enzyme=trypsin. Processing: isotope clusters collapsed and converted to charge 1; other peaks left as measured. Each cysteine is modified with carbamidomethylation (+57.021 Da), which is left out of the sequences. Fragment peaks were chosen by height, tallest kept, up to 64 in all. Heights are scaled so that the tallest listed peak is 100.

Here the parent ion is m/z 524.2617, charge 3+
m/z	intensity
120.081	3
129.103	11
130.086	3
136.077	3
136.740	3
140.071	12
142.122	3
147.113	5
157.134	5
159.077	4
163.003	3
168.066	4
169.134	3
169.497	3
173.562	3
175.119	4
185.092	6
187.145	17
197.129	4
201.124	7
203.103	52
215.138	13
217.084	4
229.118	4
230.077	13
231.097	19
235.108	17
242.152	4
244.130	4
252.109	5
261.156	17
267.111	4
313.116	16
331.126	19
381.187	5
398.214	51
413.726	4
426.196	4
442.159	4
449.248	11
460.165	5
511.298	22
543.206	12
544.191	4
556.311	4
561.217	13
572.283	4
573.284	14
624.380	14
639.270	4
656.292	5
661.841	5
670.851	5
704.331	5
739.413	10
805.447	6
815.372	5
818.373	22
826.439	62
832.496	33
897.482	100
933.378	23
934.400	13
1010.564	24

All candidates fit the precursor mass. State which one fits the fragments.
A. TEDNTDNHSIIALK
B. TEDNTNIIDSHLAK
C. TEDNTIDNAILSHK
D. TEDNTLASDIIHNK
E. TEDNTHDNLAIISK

Option: D; peptide: TEDNTLASDIIHNK. Totals of matched b and y ions: 8 for A, 7 for B, 9 for C, 16 for D and 7 for E.

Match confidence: 99%
What each peak is: 147.113: y1, 261.156: y2, 398.214: y3, 511.298: y4, 624.380: y5, 739.413: y6, 826.439: y7, 413.726: y7++, 897.482: y8, 449.248: y8++, 1010.564: y9, 556.311: y10++, 670.851: y12++, 231.097: b2, 460.165: b4, 561.217: b5, 129.103: y1-H2O, 130.086: y1-NH3, 244.130: y2-NH3, 381.187: y3-NH3, 661.841: y12-H2O++, 442.159: b4-H2O, 543.206: b5-H2O, 544.191: b5-NH3, 656.292: b6-H2O, 704.331: b13-NH3++, 203.103: a2, 159.077: internal-AS, 187.145: internal-TL-CO, 197.129: internal-TL-H2O, 201.124: internal-DI-CO, 215.138: internal-TL, 229.118: internal-DI, 230.077: internal-DN, 252.109: internal-HN, 313.116: internal-DNT-H2O, 331.126: internal-DNT